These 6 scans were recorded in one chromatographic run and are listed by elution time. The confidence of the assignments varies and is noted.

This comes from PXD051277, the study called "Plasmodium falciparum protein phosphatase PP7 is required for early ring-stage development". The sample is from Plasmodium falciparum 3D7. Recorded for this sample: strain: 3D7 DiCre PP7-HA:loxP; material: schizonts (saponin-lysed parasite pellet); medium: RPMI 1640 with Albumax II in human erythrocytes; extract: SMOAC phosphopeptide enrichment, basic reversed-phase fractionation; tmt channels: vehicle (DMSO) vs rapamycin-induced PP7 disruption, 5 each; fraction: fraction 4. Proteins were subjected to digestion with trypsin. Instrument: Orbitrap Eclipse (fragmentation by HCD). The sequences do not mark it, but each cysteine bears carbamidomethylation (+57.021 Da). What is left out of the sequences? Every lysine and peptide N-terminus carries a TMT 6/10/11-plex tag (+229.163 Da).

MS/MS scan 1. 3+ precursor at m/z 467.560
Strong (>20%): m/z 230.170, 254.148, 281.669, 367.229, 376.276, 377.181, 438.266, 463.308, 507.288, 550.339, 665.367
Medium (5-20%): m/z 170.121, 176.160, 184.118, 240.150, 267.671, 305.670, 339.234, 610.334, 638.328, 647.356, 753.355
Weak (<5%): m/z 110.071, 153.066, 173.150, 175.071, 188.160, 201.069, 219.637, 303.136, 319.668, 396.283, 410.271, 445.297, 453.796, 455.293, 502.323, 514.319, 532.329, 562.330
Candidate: HAS[Phospho]MDSSK
Conf.: 99%
Modifications: phosphorylation on S3; From protein: MATH and LRR domain-containing protein PFE0570w (PFE0570w, Q8I3Z1); Location: 7545-7552
Ions assigned: 367.229 b1, 230.170 whole tag, 254.148 b3-H3PO4²⁺, 376.276 y1, 463.308 y2, 550.339 y3, 507.288 b3-H3PO4, 377.181 b5-H3PO4²⁺, 438.266 b2, 665.367 y4, 339.234 a1, 184.118 b1²⁺, 647.356 y4-H2O, 753.355 b5-H3PO4, 638.328 b4-H3PO4, 410.271 a2, 219.637 b2²⁺, 319.668 b4-H3PO4²⁺, 303.136 b3²⁺, 175.071 int. SS, 532.329 y3-H2O, 110.071 immonium H, 445.297 y2-H2O

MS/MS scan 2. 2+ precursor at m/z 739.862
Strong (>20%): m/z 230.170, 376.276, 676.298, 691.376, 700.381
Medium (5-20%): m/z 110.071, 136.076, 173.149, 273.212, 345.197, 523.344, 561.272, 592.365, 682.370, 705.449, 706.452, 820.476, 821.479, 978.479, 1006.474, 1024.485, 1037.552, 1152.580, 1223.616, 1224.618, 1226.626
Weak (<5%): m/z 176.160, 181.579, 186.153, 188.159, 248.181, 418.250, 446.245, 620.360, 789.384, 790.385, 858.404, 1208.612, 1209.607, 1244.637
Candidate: DTDDIS[Phospho]FK
Conf.: 99%
Modifications: phosphorylation on S6; From protein: Protein CINCH (PF3D7_0407800, Q9U0K8); Location: 1668-1675
Ions assigned: 230.170 whole tag, 676.298 b4, 376.276 y1, 561.272 b3, 345.197 b1, 705.449 y4-H3PO4, 523.344 y2, 820.476 y5-H3PO4, 592.365 y3-H3PO4, 858.404 b6-H3PO4, 418.250 a2, 446.245 b2, 789.384 b5

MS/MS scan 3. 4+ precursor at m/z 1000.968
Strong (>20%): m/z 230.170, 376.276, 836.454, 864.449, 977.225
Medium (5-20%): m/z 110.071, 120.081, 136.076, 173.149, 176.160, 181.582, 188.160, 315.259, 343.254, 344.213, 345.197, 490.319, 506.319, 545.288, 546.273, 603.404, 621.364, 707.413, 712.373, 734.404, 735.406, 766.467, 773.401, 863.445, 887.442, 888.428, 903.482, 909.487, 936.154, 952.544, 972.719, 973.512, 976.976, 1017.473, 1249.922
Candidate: NSNINDEFS[Phospho]ETQLRDNVYEERENEYINK
Conf.: 35%
Not ruled out: NSNINDEFSETQLRDNVY[Phospho]EERENEYINK (prob. 30%); NSNINDEFSET[Phospho]QLRDNVYEERENEYINK (prob. 20%)
From protein: Transporter, putative (PF3D7_0305300, O97238); Location: 23-50
Ions assigned for the leading candidate: 230.170 whole tag, 376.276 y1, 490.319 y2, 136.076 immonium Y, 344.213 b1, 545.288 b3, 712.373 y9²⁺, 603.404 y3, 766.467 y4, 120.081 immonium F, 887.442 b6

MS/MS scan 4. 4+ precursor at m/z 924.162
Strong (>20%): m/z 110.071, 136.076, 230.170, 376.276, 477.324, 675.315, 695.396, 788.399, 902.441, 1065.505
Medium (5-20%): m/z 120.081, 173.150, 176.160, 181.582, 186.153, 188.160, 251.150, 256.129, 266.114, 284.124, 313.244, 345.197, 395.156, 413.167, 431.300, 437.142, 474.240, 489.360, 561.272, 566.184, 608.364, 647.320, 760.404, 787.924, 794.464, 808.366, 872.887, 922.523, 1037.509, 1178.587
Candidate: DESNLNYLHS[Phospho]DDEVFM[Oxidation]DNSS[Phospho]DQKK
Conf.: 35%
Not ruled out: DESNLNYLHS[Phospho]DDEVFM[Oxidation]DNS[Phospho]SDQKK (prob. 35%); DESNLNYLHSDDEVFM[Oxidation]DNS[Phospho]S[Phospho]DQKK (prob. 20%)
From protein: PH domain-containing protein (PF3D7_1141300, Q8IHV2); Location: 217-240
Ions assigned for the leading candidate: 230.170 whole tag, 376.276 y1, 902.441 b6, 110.071 immonium H, 675.315 b4, 1065.505 b7, 136.076 immonium Y, 788.399 b5, 431.300 y3²⁺, 1178.587 b8, 474.240 b2, 345.197 b1, 1037.509 a7, 760.404 a5, 561.272 b3, 251.150 int. LH, 120.081 immonium F, 647.320 a4

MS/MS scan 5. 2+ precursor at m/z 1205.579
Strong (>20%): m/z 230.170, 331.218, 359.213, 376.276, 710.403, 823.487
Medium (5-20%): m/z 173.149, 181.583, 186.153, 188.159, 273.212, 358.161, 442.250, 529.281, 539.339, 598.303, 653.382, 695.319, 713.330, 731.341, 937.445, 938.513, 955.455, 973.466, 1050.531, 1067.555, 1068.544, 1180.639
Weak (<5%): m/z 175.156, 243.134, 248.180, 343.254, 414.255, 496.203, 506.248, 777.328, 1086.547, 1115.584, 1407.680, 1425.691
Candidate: EM[Oxidation]SS[Phospho]DIEIIEDIGNYK
Conf.: 60%
Not ruled out: EM[Oxidation]S[Phospho]SDIEIIEDIGNYK (prob. 35%)
From protein: DNA repair protein RAD5, putative (PF3D7_1343400, Q8IDQ5); Location: 66-81
Ions assigned for the leading candidate: 230.170 whole tag, 359.213 b1, 376.276 y1, 331.218 a1, 710.403 y4, 823.487 y5, 539.339 y2, 442.250 b2-CH4SO, 653.382 y3, 938.513 y6, 1067.555 y7, 1180.639 y8, 1050.531 y7-NH3, 529.281 b3-CH4SO, 358.161 int. DIE, 777.328 b5-H3PO4, 243.134 int. IE, 506.248 b2

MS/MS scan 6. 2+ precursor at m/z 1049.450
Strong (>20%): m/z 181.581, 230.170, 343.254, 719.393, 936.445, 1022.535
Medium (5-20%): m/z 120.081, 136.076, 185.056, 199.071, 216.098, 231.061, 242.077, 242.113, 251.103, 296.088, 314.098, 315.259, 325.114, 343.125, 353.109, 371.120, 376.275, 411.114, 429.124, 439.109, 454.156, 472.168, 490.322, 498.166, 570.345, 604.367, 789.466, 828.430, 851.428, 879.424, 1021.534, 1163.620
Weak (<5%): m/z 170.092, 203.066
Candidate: IFNDCGLLLDDDTDY[Phospho]
Conf.: 75%
Not ruled out: IFNDCGLLLDDDT[Phospho]DY (prob. 10%)
From protein: Vesicle-fusing ATPase (PF3D7_0303000, O77313); Location: 769-783
Ions assigned for the leading candidate: 230.170 whole tag, 936.445 b6, 719.393 b4, 343.254 b1, 315.259 a1, 120.081 immonium F, 604.367 b3, 490.322 b2, 879.424 b5, 136.076 immonium Y, 851.428 a5